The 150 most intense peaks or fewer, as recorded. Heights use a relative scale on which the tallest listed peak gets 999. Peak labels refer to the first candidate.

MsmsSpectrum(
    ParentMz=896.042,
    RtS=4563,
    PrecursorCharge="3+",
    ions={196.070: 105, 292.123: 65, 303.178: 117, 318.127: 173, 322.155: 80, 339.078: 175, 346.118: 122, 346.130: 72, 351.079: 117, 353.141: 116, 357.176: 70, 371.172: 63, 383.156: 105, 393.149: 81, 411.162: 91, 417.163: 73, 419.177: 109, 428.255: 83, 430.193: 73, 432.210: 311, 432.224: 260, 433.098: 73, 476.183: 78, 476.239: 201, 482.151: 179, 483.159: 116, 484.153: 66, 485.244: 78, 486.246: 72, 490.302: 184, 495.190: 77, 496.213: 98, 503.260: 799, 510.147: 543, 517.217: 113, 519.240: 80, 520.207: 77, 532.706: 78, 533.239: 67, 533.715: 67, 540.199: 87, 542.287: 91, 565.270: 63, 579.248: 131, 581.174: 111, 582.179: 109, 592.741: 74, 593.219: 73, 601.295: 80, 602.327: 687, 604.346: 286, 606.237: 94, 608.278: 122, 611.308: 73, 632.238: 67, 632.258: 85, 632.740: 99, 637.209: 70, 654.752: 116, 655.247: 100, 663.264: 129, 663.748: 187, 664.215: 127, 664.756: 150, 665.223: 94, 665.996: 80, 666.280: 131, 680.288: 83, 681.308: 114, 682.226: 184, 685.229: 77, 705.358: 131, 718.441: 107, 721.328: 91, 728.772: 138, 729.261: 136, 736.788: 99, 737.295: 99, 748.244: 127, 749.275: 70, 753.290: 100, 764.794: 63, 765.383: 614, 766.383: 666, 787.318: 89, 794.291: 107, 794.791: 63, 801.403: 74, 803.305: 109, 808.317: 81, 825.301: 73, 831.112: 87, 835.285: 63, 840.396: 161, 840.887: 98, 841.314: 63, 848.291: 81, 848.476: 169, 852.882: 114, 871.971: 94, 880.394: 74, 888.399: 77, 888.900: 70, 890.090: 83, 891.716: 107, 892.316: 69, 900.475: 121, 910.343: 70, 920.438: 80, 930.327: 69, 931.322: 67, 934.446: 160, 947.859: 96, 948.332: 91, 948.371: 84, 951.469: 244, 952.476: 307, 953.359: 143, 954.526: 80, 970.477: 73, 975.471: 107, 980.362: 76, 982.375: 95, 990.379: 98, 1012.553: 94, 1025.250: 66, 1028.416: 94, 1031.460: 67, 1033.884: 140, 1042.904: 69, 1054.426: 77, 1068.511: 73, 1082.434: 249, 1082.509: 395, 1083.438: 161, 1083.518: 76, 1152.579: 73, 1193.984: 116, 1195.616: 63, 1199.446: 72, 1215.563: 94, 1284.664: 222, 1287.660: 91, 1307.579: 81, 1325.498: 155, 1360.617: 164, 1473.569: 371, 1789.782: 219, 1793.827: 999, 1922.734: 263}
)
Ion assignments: [(503.260, "y4"), (602.327, "y5"), (765.383, "y6"), (1082.509, "y8"), (1473.569, "b12"), (432.224, "y3"), (1082.434, "b9"), (951.469, "y7"), (476.239, "y7^2+"), (663.748, "b11^2+"), (1360.617, "y10"), (1083.438, "b9 M+1"), (934.446, "y7-17"), (1033.884, "b16-18^2+"), (728.772, "b12-17^2+"), (729.261, "b6-18"), (303.178, "y2"), (654.752, "b11-18^2+"), (517.217, "b4"), (794.291, "b13-17^2+"), (737.295, "b12^2+"), (606.237, "b10^2+"), (632.258, "b5"), (485.244, "y4-18"), (532.706, "b9-18^2+"), (1054.426, "a9"), (1083.518, "y8 M+1"), (880.394, "y14-17^2+"), (417.163, "int. ATED"), (910.343, "b7"), (892.316, "b7-18"), (1042.904, "b16^2+"), (533.239, "y8-17^2+"), (794.791, "b13-17^2+ M+1")]
Possible identities:
* C[+57.0215]RAEN[+0.9840]DYATEDFMMWYVAEQR (0.85)
Modified residues: carbamidomethylation on C1 and deamidation on N5; Elemental formula: C115H164N30O39S3; Theoretical neutral mass: 2685.0934 Da; Share of listed intensity explained: 31%; From protein: Ferritin (SAMN05444388_109126, A0A1M5S586); Protein's organism: Flavobacterium johnsoniae; Neutral mass: 2685.104 Da; Order taken from the database: C1-E4, D6-Y7, A8-T9, Q20-R21

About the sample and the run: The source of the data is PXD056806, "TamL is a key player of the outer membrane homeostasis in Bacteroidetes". Organism of origin: Flavobacterium johnsoniae. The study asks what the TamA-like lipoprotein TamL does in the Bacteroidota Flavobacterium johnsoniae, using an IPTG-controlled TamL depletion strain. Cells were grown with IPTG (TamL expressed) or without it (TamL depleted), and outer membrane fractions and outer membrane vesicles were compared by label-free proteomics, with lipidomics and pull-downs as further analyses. Sample details: medium: CYE medium. The protease here was trypsin. These spectra were measured on timsTOF Pro.